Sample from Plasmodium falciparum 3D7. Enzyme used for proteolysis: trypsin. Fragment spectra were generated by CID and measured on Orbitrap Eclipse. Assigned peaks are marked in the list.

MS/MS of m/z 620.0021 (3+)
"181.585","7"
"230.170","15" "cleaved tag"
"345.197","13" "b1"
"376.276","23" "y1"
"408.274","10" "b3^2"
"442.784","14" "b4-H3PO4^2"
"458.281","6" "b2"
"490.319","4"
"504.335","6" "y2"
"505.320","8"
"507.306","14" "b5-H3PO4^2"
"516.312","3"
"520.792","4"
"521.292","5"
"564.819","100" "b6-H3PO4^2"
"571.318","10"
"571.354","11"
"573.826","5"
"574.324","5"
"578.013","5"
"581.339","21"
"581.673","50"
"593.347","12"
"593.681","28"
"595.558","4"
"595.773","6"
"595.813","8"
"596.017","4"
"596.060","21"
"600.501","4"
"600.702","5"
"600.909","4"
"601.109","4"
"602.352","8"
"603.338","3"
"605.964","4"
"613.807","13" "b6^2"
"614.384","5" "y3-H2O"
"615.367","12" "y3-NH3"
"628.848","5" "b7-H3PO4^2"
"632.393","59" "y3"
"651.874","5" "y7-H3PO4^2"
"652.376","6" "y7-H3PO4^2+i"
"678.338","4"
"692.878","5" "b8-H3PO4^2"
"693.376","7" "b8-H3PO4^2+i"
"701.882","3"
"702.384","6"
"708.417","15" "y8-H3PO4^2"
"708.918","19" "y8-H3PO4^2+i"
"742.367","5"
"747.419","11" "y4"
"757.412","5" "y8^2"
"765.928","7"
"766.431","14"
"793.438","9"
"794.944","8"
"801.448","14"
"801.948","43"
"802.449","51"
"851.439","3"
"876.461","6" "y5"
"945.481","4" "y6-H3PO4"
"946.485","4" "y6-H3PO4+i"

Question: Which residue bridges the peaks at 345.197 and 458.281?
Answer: The spacing of 113.084 matches leucine or isoleucine (L/I), whose residue mass is 113.084.

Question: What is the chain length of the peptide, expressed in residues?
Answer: Number of residues: 9.

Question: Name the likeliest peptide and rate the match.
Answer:
- (tmt)-DIK(tmt)S(ph)EDQQK(tmt) - high, 99%

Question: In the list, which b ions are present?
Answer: b1, b2, b3 and b6.

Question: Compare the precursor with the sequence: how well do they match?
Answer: The calculated m/z comes out at 620.0024, for an error of -0.5 ppm.

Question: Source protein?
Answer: Lysine-specific histone demethylase 1, putative (PF3D7_1211600, Q8I5T5), residues 1492 to 1500.